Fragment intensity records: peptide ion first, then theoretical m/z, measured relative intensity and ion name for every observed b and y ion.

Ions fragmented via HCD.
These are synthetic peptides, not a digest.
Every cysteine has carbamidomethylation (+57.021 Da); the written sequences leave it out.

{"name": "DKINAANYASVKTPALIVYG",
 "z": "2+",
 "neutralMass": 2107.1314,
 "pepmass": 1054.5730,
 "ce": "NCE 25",
 "mzs": [239.103,244.129,338.171,357.213,451.255,471.256,542.293,613.330,727.373,732.429,772.907,829.449,833.477,885.991,890.437,935.525,961.474,997.060,1017.057,1048.506,1060.640,1147.574,1218.709,1275.669,1376.717,1381.773,1495.816],
 "intensities": [7,4,3,6,2,3,6,9,5,9,2,19,4,62,9,100,10,5,54,4,2,16,6,4,5,2,1],
 "assignment": ["y2","b2","y3","b3","y4","b4","b5","b6","b7","y7","b15++","b16++","y8","b17++","b8","b18++","b9","y19++","b19++","b10","y10","b11","y12","b12","b13","y13","y14"]}

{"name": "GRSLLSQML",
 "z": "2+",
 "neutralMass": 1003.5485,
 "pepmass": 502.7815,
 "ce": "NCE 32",
 "mzs": [132.102,214.130,263.142,264.169,301.162,307.685,371.714,414.246,437.234,527.330,614.362,742.421,873.461],
 "intensities": [20,2,21,3,1,4,2,10,2,29,16,100,20],
 "assignment": ["y1","b2","y2","b5++","b3","b6++","b7++","b4","b8++","b5","b6","b7","b8"]}

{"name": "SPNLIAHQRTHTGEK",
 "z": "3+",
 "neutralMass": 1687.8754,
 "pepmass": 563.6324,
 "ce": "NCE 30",
 "mzs": [147.113,185.092,299.135,333.177,412.219,434.225,478.749,525.303,547.279,582.797,628.336,639.339,672.331,678.860,695.881,707.371,752.903,771.892,828.432,956.491,1093.550,1164.587],
 "intensities": [7,20,12,4,15,5,5,4,17,59,2,89,2,1,59,1,100,10,2,3,1,2],
 "assignment": ["y1","b2","b3","y3","b4","y4","y8++","b5","y9++","y10++","b11++","y11++","y6","b12++","y12++","b13++","y13++","b14++","y7","y8","y9","y10"]}

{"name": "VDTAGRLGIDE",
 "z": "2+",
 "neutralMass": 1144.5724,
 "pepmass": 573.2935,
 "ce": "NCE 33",
 "mzs": [148.060,215.103,263.087,316.150,376.171,387.187,415.722,433.193,466.246,546.277,600.310,702.378,713.394,759.400,770.416,830.437,883.500,931.484,998.527,1046.511],
 "intensities": [28,76,64,20,2,2,2,2,4,4,10,5,4,86,12,59,23,100,12,58],
 "assignment": ["y1","b2","y2","b3","y3","b4","y8++","y4","y9++","y5","b6","y6","b7","y7","b8","y8","b9","y9","b10","y10"]}

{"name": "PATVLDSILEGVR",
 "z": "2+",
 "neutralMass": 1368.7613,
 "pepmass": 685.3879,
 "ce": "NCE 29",
 "mzs": [169.097,175.119,270.145,274.187,331.209,369.213,460.251,482.297,573.336,597.324,601.343,684.356,686.420,773.452,797.440,888.479,910.524,1001.563,1100.631,1201.679,1272.716],
 "intensities": [87,13,100,2,31,73,22,29,33,20,2,4,16,42,2,84,2,98,31,51,18],
 "assignment": ["b2","y1","b3","y2","y3","b4","y4","b5","y5","b6","y11++","b7","y6","y7","b8","y8","b9","y9","y10","y11","y12"]}

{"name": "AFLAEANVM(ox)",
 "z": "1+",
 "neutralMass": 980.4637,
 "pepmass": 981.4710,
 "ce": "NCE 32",
 "mzs": [166.053,219.113,265.122,332.197,379.165,403.234,450.202,532.277,603.314,650.281,717.357,816.425],
 "intensities": [56,61,40,100,14,50,14,40,30,6,17,28],
 "assignment": ["y1","b2","y2","b3","y3","b4","y4","b5","b6","y6","b7","b8"]}

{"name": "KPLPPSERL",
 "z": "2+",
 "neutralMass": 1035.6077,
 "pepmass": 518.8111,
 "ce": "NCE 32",
 "mzs": [226.155,288.203,301.169,339.239,349.695,436.292,453.264,454.764,601.330,698.383,811.467,908.520],
 "intensities": [10,2,2,24,47,2,2,4,16,100,26,51],
 "assignment": ["b2","y2","y5++","b3","y6++","b4","b8++","y8++","y5","y6","y7","y8"]}

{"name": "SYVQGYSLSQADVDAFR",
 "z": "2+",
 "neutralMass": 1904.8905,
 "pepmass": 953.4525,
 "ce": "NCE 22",
 "mzs": [175.119,251.103,322.187,350.171,393.224,478.230,508.251,535.251,607.320,698.314,722.347,778.871,785.346,793.384,828.405,898.430,921.442,985.463,1008.474,1113.521,1121.559,1184.558,1208.591,1299.585,1371.654,1398.654,1428.675,1513.681,1556.734,1584.718],
 "intensities": [11,23,16,28,17,19,42,20,11,37,27,72,15,42,52,24,36,13,100,10,30,13,75,4,21,10,51,3,9,2],
 "assignment": ["y1","b2","y2","b3","y3","b4","y4","b5","y5","b6","y6","y14++","b7","y7","y15++","b8","y8","b9","y9","b10","y10","b11","y11","b12","y12","b13","y13","b14","y14","b15"]}

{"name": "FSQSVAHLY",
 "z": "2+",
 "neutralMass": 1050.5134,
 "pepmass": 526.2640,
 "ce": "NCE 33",
 "mzs": [182.081,235.108,295.165,301.668,409.214,432.224,503.261,602.330,620.304,689.362,757.363,817.420,904.452],
 "intensities": [61,39,19,6,6,74,61,32,6,100,5,30,65],
 "assignment": ["y1","b2","y2","y5++","y7++","y3","y4","y5","b6","y6","b7","y7","y8"]}

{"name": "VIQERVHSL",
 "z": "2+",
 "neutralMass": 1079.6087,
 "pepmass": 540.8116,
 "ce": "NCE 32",
 "mzs": [110.071,132.102,213.160,219.134,341.218,356.193,431.748,434.735,475.264,491.277,611.362,626.362,725.430,740.405,862.489,868.464,981.548],
 "intensities": [14,4,15,14,2,8,19,15,13,23,8,12,19,23,18,100,15],
 "assignment": ["Imm-H","y1","b2","y2","b3","y3","b7++","y7++","b8++","y8++","y5","b5","b6","y6","b7","y7","y8"]}